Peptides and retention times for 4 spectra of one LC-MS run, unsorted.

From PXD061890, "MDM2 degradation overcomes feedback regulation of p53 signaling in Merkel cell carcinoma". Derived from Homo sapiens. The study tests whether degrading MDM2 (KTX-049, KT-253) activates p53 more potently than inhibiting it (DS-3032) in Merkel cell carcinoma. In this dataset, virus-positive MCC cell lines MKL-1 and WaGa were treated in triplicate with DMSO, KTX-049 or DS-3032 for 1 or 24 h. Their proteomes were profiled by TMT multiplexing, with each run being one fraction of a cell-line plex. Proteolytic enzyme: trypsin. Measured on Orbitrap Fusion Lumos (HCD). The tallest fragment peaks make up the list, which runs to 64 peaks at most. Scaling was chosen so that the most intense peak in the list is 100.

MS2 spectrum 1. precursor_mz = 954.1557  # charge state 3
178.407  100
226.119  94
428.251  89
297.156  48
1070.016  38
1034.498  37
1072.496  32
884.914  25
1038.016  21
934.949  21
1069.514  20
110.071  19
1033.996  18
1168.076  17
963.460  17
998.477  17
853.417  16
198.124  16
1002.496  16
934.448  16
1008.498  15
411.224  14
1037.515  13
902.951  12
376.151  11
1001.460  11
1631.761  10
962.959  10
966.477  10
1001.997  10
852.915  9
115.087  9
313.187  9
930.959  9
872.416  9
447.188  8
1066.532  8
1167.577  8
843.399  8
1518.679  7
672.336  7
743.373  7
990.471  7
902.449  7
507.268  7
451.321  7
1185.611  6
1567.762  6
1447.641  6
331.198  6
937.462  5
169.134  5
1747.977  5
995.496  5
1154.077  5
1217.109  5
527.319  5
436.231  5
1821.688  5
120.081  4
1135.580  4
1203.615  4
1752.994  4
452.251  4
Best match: (tmtpro)-M(ox)GYAEEAPYDAIHVGAAAPVVPQAL, confident, 99%
Fragment assignments:
y3: 331.198
y4: 428.251
y5: 527.319
b1: 452.251
b3: 672.336
b4: 743.373
b5: 872.416
b6: 1001.460
b7: 1072.496
b10: 1447.641
b11: 1518.679
b12: 1631.761
b13++: 884.914
b14++: 934.448
b15++: 962.959
b16++: 998.477
b17++: 1033.996
b18++: 1069.514
b20++: 1167.577
b21++: 1217.109
y3-H2O: 313.187
y4-NH3: 411.224
y23-NH3++: 1168.076
b6-CH4SO: 937.462
b7-CH4SO: 1008.498
b12-CH4SO: 1567.762
internal PQA: 297.156
internal PYD: 376.151
internal APYD: 447.188
imm. H: 110.071
b14++ isotope: 934.949
b15++ isotope: 963.460
b17++ isotope: 1034.498
b18++ isotope: 1070.016
RT: 77.6 min

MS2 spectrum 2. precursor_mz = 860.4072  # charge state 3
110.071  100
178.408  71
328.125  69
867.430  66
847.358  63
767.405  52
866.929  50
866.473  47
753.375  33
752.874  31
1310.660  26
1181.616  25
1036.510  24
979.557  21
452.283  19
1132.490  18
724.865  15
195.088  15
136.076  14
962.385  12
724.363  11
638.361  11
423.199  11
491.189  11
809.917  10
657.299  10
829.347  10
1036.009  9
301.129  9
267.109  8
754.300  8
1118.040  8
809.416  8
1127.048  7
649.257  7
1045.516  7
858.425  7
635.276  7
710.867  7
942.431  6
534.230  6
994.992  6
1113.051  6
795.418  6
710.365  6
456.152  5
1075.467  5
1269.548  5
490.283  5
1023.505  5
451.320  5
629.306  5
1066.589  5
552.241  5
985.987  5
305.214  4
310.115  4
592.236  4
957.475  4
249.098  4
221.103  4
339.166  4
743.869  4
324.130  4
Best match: (tmtpro)-FWEVISDEHGIDPTGTYHGD, confident, 99%
Fragment assignments:
y3: 328.125
y4: 491.189
y5: 592.236
y6: 649.257
y8: 847.358
y9: 962.385
y10: 1075.467
y11: 1132.490
y12: 1269.548
y12++: 635.276
b1: 452.283
b2: 638.361
b3: 767.405
b4: 866.473
b5: 979.557
b6: 1066.589
b7: 1181.616
b8: 1310.660
b9++: 724.363
b10++: 752.874
b11++: 809.416
b12++: 866.929
y3-H2O: 310.115
y8-H2O: 829.347
b10-H2O++: 743.869
b16-H2O++: 1036.009
internal HG: 195.088
internal EH-H2O: 249.098
internal EH: 267.109
internal YH: 301.129
internal EHG: 324.130
internal HGID: 423.199
internal PTGTYH: 657.299
imm. H: 110.071
imm. Y: 136.076
whole tag: 305.214
b9++ isotope: 724.865
b10++ isotope: 753.375
b11++ isotope: 809.917
b12++ isotope: 867.430
RT: 74.1 min

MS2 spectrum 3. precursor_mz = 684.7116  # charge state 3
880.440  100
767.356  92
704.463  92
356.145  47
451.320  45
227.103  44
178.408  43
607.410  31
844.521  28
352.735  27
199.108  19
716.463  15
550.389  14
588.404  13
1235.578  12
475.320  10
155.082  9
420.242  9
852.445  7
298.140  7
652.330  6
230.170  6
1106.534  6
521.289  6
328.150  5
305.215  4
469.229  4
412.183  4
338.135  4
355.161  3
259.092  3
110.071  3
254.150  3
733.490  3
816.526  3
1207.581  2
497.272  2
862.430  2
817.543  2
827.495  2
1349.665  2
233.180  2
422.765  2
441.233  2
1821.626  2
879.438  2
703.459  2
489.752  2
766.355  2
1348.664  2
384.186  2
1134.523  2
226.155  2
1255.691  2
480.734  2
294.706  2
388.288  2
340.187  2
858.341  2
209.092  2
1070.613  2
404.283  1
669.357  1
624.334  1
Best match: (tmtpro)-DTMDLPEELPGVK(tmtpro), confident, 99%
Fragment assignments:
y1: 451.320
y2: 550.389
y3: 607.410
y4: 704.463
y4++: 352.735
y5: 817.543
b1: 420.242
b2: 521.289
b3: 652.330
b4: 767.356
b5: 880.440
b7: 1106.534
b8: 1235.578
b9: 1348.664
b5-H2O: 862.430
a3: 624.334
a5: 852.445
a8: 1207.581
internal PG: 155.082
internal PE-CO: 199.108
internal PE-H2O: 209.092
internal PE: 227.103
internal PGV: 254.150
internal EE: 259.092
internal PEE-H2O: 338.135
internal LPE: 340.187
internal PEE: 356.145
internal LPEE: 469.229
whole tag: 305.215
b9 isotope: 1349.665
RT: 64.9 min

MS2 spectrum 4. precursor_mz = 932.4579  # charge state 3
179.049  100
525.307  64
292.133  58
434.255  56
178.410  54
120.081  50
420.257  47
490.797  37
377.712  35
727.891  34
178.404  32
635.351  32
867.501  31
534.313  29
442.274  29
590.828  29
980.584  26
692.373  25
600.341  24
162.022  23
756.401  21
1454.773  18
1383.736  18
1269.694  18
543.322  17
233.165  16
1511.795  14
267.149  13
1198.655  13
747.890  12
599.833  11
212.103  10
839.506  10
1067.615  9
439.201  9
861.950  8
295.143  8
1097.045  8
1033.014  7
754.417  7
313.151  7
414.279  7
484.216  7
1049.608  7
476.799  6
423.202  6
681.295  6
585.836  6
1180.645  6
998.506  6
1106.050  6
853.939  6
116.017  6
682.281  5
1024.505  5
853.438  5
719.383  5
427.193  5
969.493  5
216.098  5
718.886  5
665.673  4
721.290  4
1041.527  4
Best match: (tmtpro)-HTGPGILSMANAGPNTNGSQFFIC(cam), confident, 99%
Fragment assignments:
y1: 179.049
y2: 292.133
y3: 439.201
b1: 442.274
b2: 543.322
b3: 600.341
b5: 754.417
b5++: 377.712
b6: 867.501
b6++: 434.255
b7: 980.584
b7++: 490.797
b8: 1067.615
b8++: 534.313
b9: 1198.655
b9++: 599.833
b10: 1269.694
b10++: 635.351
b11: 1383.736
b11++: 692.373
b12: 1454.773
b12++: 727.891
b13: 1511.795
b13++: 756.401
b15++: 861.950
b17++: 969.493
b19++: 1041.527
b2-H2O: 525.307
b8-H2O: 1049.608
b9-H2O: 1180.645
b9-H2O++: 590.828
b12-H2O++: 718.886
b12-NH3++: 719.383
b13-NH3++: 747.890
b15-NH3++: 853.438
b19-NH3++: 1033.014
b20-NH3++: 1097.045
a1: 414.279
a6: 839.506
internal PN: 212.103
internal NT: 216.098
internal FF-CO: 267.149
internal FF: 295.143
internal PNT: 313.151
internal QFF: 423.202
internal PNTN: 427.193
internal PNTNG: 484.216
imm. F: 120.081
b15-NH3++ isotope: 853.939
RT: 75.9 min